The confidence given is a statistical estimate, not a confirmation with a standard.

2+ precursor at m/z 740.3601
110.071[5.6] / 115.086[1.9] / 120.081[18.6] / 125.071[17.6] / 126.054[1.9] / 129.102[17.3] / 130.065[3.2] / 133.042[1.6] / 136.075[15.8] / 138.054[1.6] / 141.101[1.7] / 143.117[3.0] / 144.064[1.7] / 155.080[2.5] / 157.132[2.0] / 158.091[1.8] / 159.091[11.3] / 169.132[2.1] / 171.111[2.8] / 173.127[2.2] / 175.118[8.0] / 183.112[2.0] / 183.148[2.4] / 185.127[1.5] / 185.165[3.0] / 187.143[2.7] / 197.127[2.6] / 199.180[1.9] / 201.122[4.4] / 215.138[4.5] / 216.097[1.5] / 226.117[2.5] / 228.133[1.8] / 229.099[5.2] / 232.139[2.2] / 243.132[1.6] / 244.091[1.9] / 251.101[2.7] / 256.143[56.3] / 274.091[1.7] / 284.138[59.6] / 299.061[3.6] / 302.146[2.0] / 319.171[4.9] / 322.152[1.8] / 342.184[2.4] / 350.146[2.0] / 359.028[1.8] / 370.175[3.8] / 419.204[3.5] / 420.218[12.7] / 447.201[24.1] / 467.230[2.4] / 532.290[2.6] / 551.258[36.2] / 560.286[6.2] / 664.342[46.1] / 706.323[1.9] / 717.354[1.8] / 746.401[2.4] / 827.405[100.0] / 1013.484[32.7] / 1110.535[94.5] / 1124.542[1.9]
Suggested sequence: C(pyrocam)IIPWYIMTSGR (confidence 70%) or another sequence or form (confidence 30%)
Measured neutral mass: 1478.706 Da
Annotation:
827.405	y(7)
1110.535	y(9)
284.138	PW internal
256.143	PW-28 internal
664.342	y(6)
551.258	y(5)
1013.484	y(8)
447.201	PWY internal
136.075	immonium Y
420.218	y(4)
159.091	immonium W
175.118	y(1)
560.286	IPWY internal
229.099	a(2)
319.171	y(3)
370.175	b(3)
342.184	a(3)
467.230	b(4)
232.139	y(2)
302.146	y(3)-17
350.146	WY internal
322.152	WY-28 internal
158.091	y(1)-17

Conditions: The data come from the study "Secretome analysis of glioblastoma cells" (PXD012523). Sample species: Homo sapiens. Sample details: strain: LN308 glioblastoma cell line; material: conditioned medium (secretome); medium: serum-free DMEM; extract: ethanol-precipitated proteins, tryptic digest. The protein sample was treated with trypsin for digestion. The instrument was Q Exactive.